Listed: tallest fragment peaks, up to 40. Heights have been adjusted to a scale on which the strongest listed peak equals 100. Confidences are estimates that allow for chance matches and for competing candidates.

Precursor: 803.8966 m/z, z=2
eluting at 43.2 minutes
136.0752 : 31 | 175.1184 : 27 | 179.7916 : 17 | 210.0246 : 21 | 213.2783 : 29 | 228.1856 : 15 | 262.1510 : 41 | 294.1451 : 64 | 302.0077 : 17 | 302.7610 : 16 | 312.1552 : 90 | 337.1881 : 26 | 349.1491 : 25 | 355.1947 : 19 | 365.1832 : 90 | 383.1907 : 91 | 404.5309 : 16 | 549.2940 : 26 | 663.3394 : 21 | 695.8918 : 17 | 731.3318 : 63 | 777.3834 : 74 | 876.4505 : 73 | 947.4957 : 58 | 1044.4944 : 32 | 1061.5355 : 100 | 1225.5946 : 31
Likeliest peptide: [Gln->pyro-Glu]-QVTAYNAVNNSTVSR - 99%
Modified residues: cyclisation to pyroglutamate on the N-terminus | Elemental formula: C67H107N21O25 | Theoretical neutral mass: 1605.7747 Da | Bonds covered: 10 of 14 | Precursor neutral mass: 1605.779 Da
Fragment assignments: 1061.5355 y10 | 383.1907 b4 | 312.1552 b3 | 365.1832 b4-H2O | 777.3834 y7 | 876.4505 y8 | 294.1451 b3-H2O | 731.3318 b7 | 947.4957 y9 | 262.1510 y2 | 1044.4944 y10-NH3 | 136.0752 immonium Y | 175.1184 y1 | 549.2940 y5 | 349.1491 internal AYN | 663.3394 y6 | 355.1947 a4

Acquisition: Species listed for the study: Mus musculus and Rattus norvegicus. Brain or neuron membrane fractions solubilized in CL-91, affinity-purified, run briefly on SDS-PAGE, lanes cut in two sections, in-gel trypsin digest; nanoLC C18, acetic acid/acetonitrile gradient, Orbitrap Elite (CID top10) or Q Exactive HF-X (HCD top25), positive mode. The peptides result from digestion with trypsin.